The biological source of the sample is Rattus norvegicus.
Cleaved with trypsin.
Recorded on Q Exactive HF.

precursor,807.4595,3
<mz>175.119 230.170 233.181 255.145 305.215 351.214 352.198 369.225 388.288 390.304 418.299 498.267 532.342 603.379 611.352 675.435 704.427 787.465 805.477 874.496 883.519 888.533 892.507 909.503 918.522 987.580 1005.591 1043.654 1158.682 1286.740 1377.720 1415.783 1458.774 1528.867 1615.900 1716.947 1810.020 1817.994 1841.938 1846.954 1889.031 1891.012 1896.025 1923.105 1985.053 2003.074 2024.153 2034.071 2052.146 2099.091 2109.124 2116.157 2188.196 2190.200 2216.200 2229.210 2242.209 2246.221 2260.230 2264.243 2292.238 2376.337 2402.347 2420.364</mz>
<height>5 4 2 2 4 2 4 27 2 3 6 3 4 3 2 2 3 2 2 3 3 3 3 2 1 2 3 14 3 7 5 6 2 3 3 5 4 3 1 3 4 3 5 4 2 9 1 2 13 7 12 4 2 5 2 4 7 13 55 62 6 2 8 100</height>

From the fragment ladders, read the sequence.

From precursor m/z 807.4595 and charge 3+, the neutral mass comes to 2419.357 Da.

We read the y series from the C-terminus, starting from water plus a proton (19.018):
y1 175.119: +156.101 = R
y3 369.225: +194.106 = possibly P + P
y4 498.267: +129.042 = E
y5 611.352: +113.085 = L/I
y6 1043.654: +432.302 = K(+304.21)
y7 1158.682: +115.028 = D
y8 1286.740: +128.058 = Q
y9 1415.783: +129.043 = E
y10 1528.867: +113.084 = L/I
y11 1615.900: +87.033 = S
y12 1716.947: +101.047 = T
y13 1817.994: +101.047 = T
y14 1889.031: +71.037 = A
y15 2003.074: +114.043 = N
How far from the last y ion to MH+? 417.29 = L/I with the terminal +304.21

From the N-terminus, the b series, with one proton (1.007) as its origin:
b1 418.299: +417.292 = L/I with the terminal +304.21
b2 532.342: +114.043 = N
b3 603.379: +71.037 = A
b4 704.427: +101.048 = T
b5 805.477: +101.050 = T
b6 892.507: +87.030 = S
b7 1005.591: +113.084 = L/I
b? 1377.720: +372.129 = a gap (residues unknown)
b? 1810.020: +432.300 = K(+304.21)
b? 1923.105: +113.085 = L/I
b? 2052.146: +129.041 = E
The last b ion falls 350.21 short of MH+ minus water, which corresponds to a gap (residues unknown)

These singly charged ions give only part of the sequence: [+304.2071]-LNATTSLEQDK[+304.2071]LE<gap 194.106>R. Read L as L or I.

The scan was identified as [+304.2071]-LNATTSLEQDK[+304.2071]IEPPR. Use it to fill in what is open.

PP accounts for the 194.106 gap (calc. 194.106).
Total: 2419.357 Da calculated, 2419.357 Da from the precursor.

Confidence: confident
Explained peaks:
m/z 2420.364: precursor+
m/z 369.225: y3+
m/z 1043.654: y6+
m/z 2052.146: b13+
m/z 2003.074: y15+
m/z 1286.740: y8+
m/z 418.299: b1+
m/z 1415.783: y9+
m/z 1377.720: b10+
m/z 1716.947: y12+
m/z 175.119: y1+
m/z 1810.020: b11+
m/z 352.198: y3-NH3+
m/z 1889.031: y14+
m/z 2229.210: b15-NH3+
m/z 532.342: b2+
m/z 305.215: cleaved tag
m/z 1923.105: b12+
m/z 1615.900: y11+
m/z 603.379: b3+
m/z 874.496: b6-H2O+
m/z 1528.867: y10+
m/z 704.427: b4+
m/z 1817.994: y13+
m/z 892.507: b6+
m/z 1158.682: y7+
m/z 498.267: y4+
m/z 390.304: a1+
m/z 1005.591: b7+
m/z 805.477: b5+
m/z 909.503: y13++
m/z 787.465: b5-H2O+
m/z 611.352: y5+
m/z 675.435: internal-K[+304.2071]IE
m/z 987.580: b7-H2O+
m/z 255.145: y2-NH3+
m/z 1985.053: y15-H2O+
m/z 351.214: y3-H2O+
m/z 2024.153: a13+